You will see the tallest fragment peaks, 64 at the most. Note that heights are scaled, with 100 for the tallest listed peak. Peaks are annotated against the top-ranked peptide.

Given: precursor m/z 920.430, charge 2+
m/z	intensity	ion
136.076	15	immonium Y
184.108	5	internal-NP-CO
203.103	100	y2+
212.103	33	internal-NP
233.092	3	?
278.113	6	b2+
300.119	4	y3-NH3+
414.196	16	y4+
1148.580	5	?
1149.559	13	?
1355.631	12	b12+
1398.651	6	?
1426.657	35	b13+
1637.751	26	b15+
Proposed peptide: YNPDSGPRPIEEAPNPS
Certainty: strong, 90%
Bonds covered: 4 of 16
Observed mass: 1838.845 Da
Residues whose order the peaks leave open: Y1-N2, P3-E12, P14-N15, P16-S17

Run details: The sample derives from Microbacterium sp. Sample conditions: strain: HG3. The sample was digested using trypsin. These spectra were measured on Q Exactive HF.